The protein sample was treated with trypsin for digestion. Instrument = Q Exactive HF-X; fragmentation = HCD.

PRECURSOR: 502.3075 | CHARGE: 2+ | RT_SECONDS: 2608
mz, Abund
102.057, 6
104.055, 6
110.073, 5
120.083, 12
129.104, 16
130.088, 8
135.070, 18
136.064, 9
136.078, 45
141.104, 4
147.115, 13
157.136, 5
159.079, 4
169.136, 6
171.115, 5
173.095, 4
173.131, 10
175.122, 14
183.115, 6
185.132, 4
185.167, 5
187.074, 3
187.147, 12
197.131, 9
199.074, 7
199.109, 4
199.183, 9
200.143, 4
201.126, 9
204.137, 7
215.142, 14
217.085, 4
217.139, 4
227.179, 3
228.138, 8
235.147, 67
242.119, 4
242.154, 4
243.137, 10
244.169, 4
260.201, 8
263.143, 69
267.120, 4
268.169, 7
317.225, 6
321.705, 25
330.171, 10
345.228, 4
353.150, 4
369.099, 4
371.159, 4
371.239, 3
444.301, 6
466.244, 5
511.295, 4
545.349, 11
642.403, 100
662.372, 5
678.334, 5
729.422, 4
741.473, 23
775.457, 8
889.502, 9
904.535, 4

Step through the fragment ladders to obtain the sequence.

Precursor (2+) at m/z 502.3075: neutral mass 1002.600 Da.

y series, read from the C-terminus, beginning at water plus a proton (19.018):
y1 175.122: +156.104 = R
y3 345.228: +170.106 = a gap, perhaps A + V, or G + L/I
y4 444.301: +99.073 = V
y5 545.349: +101.048 = T
y6 642.403: +97.054 = P
y7 741.473: +99.070 = V
y8 904.535: +163.062 = Y
Last y ion to whole peptide (MH+): 99.07 = V

These steps get as far as VYVPTV{170.106}R, leaving the gaps open.

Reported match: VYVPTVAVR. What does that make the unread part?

- AV: calculated 170.106, observed 170.106
Total: 1002.586 Da calculated, 1002.600 Da from the precursor.

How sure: 0.99
What each peak is: immonium Y at 136.078; internal VP-CO at 169.136; internal VA at 171.115; internal TV-CO at 173.131; y1 at 175.122; internal TV-H2O at 183.115; internal VP at 197.131; internal PT at 199.109; internal TV at 201.126; a2 at 235.147; b2 at 263.143; y6^2 at 321.705; y3 at 345.228; y7^2 at 371.239; y4 at 444.301; y5 at 545.349; y6 at 642.403; y7 at 741.473; y8 at 904.535